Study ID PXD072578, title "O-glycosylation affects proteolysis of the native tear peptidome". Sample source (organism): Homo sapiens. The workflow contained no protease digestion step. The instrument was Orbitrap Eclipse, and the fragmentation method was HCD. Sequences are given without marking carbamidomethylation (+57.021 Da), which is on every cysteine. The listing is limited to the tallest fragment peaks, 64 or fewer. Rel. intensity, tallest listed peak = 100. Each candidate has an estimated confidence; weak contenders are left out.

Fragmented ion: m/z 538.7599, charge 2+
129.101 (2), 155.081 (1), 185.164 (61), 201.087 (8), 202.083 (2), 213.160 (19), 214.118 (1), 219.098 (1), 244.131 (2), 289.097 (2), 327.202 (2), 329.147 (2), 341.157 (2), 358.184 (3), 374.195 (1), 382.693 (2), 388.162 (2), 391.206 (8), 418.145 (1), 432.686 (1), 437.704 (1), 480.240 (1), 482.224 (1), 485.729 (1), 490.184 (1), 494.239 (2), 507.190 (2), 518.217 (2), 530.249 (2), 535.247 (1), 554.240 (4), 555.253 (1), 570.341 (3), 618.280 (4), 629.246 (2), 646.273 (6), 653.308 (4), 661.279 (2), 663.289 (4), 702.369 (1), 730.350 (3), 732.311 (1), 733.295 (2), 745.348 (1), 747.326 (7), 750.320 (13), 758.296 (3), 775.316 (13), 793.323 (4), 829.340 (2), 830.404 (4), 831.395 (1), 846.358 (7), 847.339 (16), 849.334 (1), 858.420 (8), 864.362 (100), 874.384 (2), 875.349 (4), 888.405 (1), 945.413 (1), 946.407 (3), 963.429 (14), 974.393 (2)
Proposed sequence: LVNSRCQEA
Confidence: 0.99
Mods: only the fixed ones; Precursor error: -2.6 ppm; Explained intensity: 76%; Bond coverage: 7 of 8; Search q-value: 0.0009; Precursor neutral mass: 1075.505 Da; Residues whose order the peaks leave open: C6-Q7
Matched peaks: 185.164 a2, 201.087 y2-H2O, 202.083 int(NS), 213.160 b2, 214.118 int(VN), 219.098 y2, 289.097 int(CQ), 327.202 b3, 329.147 y3-H2O, 358.184 int(NSR), 432.686 y7++, 482.224 y8++, 485.729 b8-NH3++, 494.239 b8++, 507.190 y4, 518.217 int(NSRC), 530.249 parent-NH3++, 570.341 b5, 646.273 y5-NH3, 663.289 y5, 732.311 y6-H2O, 733.295 y6-NH3, 750.320 y6, 846.358 y7-H2O, 847.339 y7-NH3, 858.420 b7, 864.362 y7, 945.413 y8-H2O, 946.407 y8-NH3, 963.429 y8